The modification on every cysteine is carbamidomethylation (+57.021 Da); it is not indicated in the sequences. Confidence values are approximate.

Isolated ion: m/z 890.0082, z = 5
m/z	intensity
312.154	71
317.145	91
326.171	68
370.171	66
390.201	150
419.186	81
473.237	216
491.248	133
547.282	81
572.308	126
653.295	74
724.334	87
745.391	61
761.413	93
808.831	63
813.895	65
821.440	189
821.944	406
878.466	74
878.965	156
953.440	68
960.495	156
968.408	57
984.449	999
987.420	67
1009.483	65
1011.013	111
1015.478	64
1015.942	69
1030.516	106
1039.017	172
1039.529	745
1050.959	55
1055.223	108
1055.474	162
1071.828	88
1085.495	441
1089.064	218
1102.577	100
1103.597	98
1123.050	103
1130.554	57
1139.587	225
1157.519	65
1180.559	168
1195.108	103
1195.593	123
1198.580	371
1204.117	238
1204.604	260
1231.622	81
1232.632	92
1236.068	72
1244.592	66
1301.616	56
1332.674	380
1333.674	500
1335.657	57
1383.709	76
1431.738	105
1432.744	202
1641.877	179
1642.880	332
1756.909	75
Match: TQSAWNSDSEKPFDDHLQN[Deamidated]GAVLYDNEGKLTPYANSNYR
Match confidence: 85%
PTMs: deamidation on N19; Chemical formula: C193H281N53O69; Monoisotopic mass: 4445.0109 Da; Backbone bonds with an ion: 12 of 38; Protein match: Glucosyltransferase-I (gtfB, P08987)
Ions assigned:
b3+: 317.15
b4-H2O+: 370.17
int VLYD: 491.25
y5+: 653.30
y6+: 724.33
y14++: 813.90
y8+: 984.45
y17++: 1009.48
y9+: 1085.50
y20++: 1123.05
y21++: 1180.56
y10+: 1198.58
y22-NH3++: 1236.07
y22++: 1244.59
y12+: 1383.71

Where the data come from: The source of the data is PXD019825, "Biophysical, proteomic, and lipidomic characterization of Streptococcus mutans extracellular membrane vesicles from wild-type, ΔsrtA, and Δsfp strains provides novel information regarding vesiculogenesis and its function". Species of origin: Streptococcus mutans serotype C. enzyme=trypsin. Which instrument? Q Exactive HF.